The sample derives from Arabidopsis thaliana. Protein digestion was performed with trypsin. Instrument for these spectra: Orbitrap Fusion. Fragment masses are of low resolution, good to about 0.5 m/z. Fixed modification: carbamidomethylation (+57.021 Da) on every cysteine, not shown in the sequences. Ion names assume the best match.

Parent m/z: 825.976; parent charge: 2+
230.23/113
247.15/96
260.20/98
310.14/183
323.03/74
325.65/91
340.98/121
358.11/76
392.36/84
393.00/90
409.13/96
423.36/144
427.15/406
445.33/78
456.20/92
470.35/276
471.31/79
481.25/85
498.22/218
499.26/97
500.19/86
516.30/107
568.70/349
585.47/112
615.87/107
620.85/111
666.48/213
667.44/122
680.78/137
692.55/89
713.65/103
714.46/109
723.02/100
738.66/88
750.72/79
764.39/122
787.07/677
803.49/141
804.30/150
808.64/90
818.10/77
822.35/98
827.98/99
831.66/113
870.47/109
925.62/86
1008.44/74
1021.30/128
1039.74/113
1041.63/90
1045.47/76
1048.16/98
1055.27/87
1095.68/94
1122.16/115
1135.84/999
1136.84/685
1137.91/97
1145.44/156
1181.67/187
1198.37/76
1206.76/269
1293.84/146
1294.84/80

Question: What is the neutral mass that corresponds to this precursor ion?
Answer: Evaluating 2 × (m/z − 1.00728) gives 1649.937 Da.

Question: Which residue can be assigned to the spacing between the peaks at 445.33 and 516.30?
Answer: The match is alanine (A): gap 70.97, residue mass 71.04.

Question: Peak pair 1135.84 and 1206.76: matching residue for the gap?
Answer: The gap amounts to 70.92; the matching residue is alanine (A) at residue mass 71.04.

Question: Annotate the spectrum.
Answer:
* 260.20 = y2
* 470.35 = y4
* 585.47 = y5
* 925.62 = y8
* 1135.84 = y10
* 568.70 = y10(2+)
* 1206.76 = y11
* 1293.84 = y12
* 230.23 = b2
* 358.11 = b3
* 445.33 = b4
* 516.30 = b5
* 1181.67 = b11
* 427.15 = b4-H2O
* 498.22 = b5-H2O
* 471.31 = y4+i
* 1136.84 = y10+i
* 1294.84 = y12+i

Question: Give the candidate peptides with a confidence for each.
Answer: DNQSAPLVIKDPIIK [0.99]